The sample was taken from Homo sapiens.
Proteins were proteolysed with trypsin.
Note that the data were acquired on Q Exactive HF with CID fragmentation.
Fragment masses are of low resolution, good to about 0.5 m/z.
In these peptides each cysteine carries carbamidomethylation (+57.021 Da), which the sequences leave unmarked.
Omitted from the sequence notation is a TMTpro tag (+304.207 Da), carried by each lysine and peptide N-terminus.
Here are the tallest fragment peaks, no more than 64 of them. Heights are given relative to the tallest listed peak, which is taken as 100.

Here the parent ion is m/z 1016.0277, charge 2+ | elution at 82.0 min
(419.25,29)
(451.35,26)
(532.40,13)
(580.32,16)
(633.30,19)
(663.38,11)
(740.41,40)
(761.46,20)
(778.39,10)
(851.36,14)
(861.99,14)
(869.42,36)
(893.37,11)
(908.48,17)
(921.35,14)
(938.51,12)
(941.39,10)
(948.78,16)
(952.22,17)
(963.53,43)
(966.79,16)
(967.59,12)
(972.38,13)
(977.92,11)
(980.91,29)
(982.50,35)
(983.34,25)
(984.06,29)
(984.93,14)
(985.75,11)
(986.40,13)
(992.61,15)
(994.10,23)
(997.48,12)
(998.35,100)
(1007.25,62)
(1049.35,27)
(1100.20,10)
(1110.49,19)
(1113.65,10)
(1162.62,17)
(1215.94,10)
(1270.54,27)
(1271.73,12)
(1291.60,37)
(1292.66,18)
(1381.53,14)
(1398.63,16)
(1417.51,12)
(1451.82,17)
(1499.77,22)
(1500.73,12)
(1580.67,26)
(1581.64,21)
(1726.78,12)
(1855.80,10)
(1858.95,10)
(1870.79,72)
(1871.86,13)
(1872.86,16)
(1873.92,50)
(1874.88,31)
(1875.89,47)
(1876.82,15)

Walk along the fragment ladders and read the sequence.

Precursor (2+) at m/z 1016.0277: neutral mass 2030.041 Da.

y ions read from the C-terminal end; the starting point is water plus a proton (19.018):
y1 451.35: +432.33 = K(+304.21)
y2 580.32: +128.97 = E
y3 740.41: +160.09 = C(+57.02)
y4 869.42: +129.01 = E
y5 982.50: +113.08 = L/I
y6 1110.49: +127.99 = Q
y7 1270.54: +160.05 = C(+57.02)
y8 1398.63: +128.09 = Q
y9 1499.77: +101.14 = T
Taking the last y ion from MH+ leaves 531.28 = tentatively A + R, or L/I + N, or Q + V, after taking off the terminal +304.21, order unknown

The b series goes from the N-terminus, and its starting value is a proton (1.007):
b1 419.25: +418.24 = N with the terminal +304.21
b2 532.40: +113.15 = L/I
b3 633.30: +100.90 = T
b4 761.46: +128.16 = Q
b5 921.35: +159.89 = C(+57.02)
b7 1162.62: +241.27 = tentatively L/I + Q, order unknown
b8 1291.60: +128.98 = E
b9 1451.82: +160.22 = C(+57.02)
b10 1580.67: +128.85 = E
Final b -> MH+ less water: 432.37 = K(+304.21)

This spectrum was matched to NLTQCQLECEK, which has a computed mass of 2030.042 Da. Note that the steps do not separate L from I.

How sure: almost certain
Assigned peaks: 451.35 -> y1, 580.32 -> y2, 740.41 -> y3, 869.42 -> y4, 982.50 -> y5, 1110.49 -> y6, 1270.54 -> y7, 1398.63 -> y8, 1499.77 -> y9, 419.25 -> b1, 532.40 -> b2, 633.30 -> b3, 761.46 -> b4, 921.35 -> b5, 1162.62 -> b7, 1291.60 -> b8, 1451.82 -> b9, 1580.67 -> b10, 851.36 -> y4-H2O, 1007.25 -> precursor-H2O^2, 983.34 -> y5 iso1, 1271.73 -> y7 iso1, 1292.66 -> b8 iso1, 1500.73 -> y9 iso1, 1581.64 -> b10 iso1